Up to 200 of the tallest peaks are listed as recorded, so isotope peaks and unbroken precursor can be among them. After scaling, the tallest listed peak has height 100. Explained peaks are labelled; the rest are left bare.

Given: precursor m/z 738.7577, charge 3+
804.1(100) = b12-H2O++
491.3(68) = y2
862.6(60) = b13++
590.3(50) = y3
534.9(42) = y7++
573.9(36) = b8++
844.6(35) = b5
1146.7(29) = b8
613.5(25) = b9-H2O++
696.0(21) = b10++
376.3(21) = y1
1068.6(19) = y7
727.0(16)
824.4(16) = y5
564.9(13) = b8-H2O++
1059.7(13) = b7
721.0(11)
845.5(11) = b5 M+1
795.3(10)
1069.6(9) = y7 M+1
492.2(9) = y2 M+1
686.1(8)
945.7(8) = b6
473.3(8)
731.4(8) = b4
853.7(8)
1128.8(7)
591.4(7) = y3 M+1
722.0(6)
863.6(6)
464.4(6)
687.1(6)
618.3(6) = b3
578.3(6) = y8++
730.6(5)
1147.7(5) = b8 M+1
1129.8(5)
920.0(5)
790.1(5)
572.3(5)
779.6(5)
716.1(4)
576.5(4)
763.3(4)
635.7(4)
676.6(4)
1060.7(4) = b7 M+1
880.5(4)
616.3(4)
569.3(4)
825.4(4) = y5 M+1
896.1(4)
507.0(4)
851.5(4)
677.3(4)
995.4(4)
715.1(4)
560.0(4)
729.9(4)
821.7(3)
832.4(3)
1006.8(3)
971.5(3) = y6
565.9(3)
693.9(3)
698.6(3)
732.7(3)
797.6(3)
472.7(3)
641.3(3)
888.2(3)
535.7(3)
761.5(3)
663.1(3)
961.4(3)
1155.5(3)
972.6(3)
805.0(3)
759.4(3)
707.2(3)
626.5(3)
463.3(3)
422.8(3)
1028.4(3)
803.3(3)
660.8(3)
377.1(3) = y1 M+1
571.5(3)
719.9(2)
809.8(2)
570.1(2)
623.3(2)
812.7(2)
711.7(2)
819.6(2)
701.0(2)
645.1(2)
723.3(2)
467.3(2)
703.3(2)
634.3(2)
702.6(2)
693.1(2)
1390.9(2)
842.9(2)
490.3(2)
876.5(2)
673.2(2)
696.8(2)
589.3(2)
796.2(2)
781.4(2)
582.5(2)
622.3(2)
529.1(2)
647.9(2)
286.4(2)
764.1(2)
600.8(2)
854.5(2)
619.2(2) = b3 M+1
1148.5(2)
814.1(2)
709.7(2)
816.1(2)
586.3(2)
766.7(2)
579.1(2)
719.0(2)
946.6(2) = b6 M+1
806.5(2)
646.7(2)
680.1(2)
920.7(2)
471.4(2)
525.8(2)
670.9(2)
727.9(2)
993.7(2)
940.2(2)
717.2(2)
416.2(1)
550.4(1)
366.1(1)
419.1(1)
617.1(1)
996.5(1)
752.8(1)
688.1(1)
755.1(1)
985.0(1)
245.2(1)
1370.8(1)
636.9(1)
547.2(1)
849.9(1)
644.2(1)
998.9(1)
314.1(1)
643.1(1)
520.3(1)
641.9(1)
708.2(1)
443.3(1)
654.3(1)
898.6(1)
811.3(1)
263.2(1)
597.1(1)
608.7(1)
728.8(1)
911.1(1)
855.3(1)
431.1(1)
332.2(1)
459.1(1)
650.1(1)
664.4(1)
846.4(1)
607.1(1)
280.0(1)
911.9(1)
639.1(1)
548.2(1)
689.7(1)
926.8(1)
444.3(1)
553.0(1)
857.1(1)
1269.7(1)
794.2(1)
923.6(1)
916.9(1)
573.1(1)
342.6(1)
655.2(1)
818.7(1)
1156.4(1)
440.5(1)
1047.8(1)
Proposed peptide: (tmt)-QLFLITNSPFSFVDK(tmt) [very strong]
Modified residues: a TMT 6/10/11-plex tag on the N-terminus and a TMT 6/10/11-plex tag on K15
Molecular formula: C100[13C]8H166N20[15N]2O27
Intensity explained: 60%
Bonds covered: 11 of 14
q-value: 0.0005
Taxon: Homo sapiens
Measured neutral mass: 2213.251 Da

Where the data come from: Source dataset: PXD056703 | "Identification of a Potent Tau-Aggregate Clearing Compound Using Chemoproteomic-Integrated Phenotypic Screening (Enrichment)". The sample was prepared from Homo sapiens. Sample conditions: strain: SH-SY5Y; material: cell lysate; extract: streptavidin enrichment of probe-labelled proteins. The protease here was trypsin. Run on Orbitrap Fusion Lumos, fragmented with CID. MS2 resolution: low (0.5 m/z tolerance).